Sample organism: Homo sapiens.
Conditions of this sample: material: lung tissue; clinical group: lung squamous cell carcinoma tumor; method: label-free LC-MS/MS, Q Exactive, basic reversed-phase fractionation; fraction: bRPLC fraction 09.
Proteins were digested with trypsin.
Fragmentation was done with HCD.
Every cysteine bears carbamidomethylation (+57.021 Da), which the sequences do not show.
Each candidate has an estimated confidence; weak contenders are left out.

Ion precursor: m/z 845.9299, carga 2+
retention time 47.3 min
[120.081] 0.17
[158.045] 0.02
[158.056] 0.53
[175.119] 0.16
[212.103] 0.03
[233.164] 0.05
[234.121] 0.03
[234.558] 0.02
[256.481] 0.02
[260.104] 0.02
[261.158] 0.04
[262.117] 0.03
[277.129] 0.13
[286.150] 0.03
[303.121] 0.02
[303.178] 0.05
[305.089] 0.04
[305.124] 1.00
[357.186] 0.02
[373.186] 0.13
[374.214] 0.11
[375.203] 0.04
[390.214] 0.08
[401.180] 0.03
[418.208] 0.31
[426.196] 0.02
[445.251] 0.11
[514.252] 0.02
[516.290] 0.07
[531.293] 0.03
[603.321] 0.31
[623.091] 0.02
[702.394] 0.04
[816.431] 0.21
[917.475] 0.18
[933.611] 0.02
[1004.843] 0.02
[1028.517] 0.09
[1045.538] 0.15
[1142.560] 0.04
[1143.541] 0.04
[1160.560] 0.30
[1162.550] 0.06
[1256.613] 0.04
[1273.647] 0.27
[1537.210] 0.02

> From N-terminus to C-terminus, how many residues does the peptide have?
A total of 15 residues.

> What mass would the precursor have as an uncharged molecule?
Using (m/z − 1.00728) × 2, the mass is 1689.845 Da.

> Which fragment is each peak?
175.12 is y1; 303.18 is y2; 374.21 is y3; 445.25 is y4; 516.29 is y5; 603.32 is y6; 702.39 is y7; 816.43 is y8; 917.48 is y9; 1045.54 is y10; 1160.56 is y11; 1273.65 is y12; 158.06 is b1; 305.12 is b2; 418.21 is b3; 531.29 is b4; 286.15 is y2-NH3; 357.19 is y3-NH3; 1028.52 is y10-NH3; 1142.56 is y11-H2O; 1143.54 is y11-NH3; 1256.61 is y12-NH3; 401.18 is b3-NH3; 277.13 is a2; 390.21 is a3; 233.16 is int. FI-CO; 261.16 is int. FI; 120.08 is imm(F)

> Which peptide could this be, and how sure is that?
- (carb)-NFILDQTNVSAAAQR (0.99)